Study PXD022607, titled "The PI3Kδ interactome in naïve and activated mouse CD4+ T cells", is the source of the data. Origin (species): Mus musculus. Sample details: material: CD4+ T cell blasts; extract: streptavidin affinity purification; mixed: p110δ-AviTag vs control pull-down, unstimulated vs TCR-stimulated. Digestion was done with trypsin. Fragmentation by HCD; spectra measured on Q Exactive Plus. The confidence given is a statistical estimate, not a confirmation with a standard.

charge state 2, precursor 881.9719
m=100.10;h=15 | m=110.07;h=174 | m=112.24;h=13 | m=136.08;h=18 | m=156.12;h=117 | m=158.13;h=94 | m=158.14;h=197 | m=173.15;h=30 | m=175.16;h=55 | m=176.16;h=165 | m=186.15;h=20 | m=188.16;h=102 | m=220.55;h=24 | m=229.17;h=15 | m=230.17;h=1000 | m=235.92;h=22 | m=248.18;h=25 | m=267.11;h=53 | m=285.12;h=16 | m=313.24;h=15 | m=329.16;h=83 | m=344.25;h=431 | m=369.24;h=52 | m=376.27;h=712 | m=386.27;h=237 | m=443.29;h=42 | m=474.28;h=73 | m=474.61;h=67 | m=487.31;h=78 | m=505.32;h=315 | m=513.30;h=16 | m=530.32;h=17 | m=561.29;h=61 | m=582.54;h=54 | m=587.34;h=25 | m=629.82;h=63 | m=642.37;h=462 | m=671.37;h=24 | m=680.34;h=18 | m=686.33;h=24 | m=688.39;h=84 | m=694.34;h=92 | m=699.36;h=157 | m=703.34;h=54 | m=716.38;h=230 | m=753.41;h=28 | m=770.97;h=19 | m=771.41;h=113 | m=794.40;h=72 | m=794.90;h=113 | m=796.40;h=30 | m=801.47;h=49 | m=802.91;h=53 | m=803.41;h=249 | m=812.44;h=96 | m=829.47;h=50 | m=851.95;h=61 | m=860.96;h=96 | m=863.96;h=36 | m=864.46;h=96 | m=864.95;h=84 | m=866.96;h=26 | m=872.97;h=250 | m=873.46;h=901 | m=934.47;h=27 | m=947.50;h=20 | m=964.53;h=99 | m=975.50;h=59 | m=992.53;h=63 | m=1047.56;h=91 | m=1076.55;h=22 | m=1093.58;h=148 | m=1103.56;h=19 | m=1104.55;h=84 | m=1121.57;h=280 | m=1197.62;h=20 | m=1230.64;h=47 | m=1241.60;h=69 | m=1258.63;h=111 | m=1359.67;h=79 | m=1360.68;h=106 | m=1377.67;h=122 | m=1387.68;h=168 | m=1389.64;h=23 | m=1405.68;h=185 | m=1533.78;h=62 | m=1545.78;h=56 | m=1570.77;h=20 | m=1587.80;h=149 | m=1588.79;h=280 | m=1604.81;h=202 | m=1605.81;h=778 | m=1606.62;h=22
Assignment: [+229.1629]-RGSGELYEHEK[+229.1629] 99%
Modifications: a TMT 6/10/11-plex tag on the N-terminus and a TMT 6/10/11-plex tag on K11
Elemental formula: C71[13C]8H125N19[15N]2O24
Monoisotopic mass: 1761.9415 Da
Precursor error: -7.0 ppm
Share of listed intensity explained: 60%
Backbone bonds with an ion: 10 of 10
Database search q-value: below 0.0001
Precursor neutral mass: 1761.929 Da
Residues the ladder does not order: none
Fragment ions:
m/z 110.07: imm H
m/z 136.08: imm Y
m/z 230.17: intact tag
m/z 267.11: internal EH
m/z 376.27: y1
m/z 386.27: b1
m/z 443.29: b2
m/z 487.31: y2-H2O
m/z 505.32: y2
m/z 513.30: b3-NH3
m/z 530.32: b3
m/z 561.29: b8^2
m/z 587.34: b4
m/z 629.82: b9^2
m/z 642.37: y3
m/z 688.39: a5
m/z 694.34: b10^2
m/z 699.36: b5-NH3
m/z 716.38: b5
m/z 753.41: y4-H2O
m/z 771.41: y4
m/z 801.47: a6
m/z 812.44: b6-NH3
m/z 829.47: b6
m/z 872.97: precursor-H2O^2
m/z 873.46: precursor-NH3^2
m/z 934.47: y5
m/z 964.53: a7
m/z 975.50: b7-NH3
m/z 992.53: b7
m/z 1047.56: y6
m/z 1093.58: a8
m/z 1103.56: b8-H2O
m/z 1104.55: b8-NH3
m/z 1121.57: b8
m/z 1230.64: a9
m/z 1241.60: b9-NH3
m/z 1258.63: b9
m/z 1359.67: y10-H2O
m/z 1360.68: y10-H2O iso1
m/z 1377.67: y10
m/z 1387.68: b10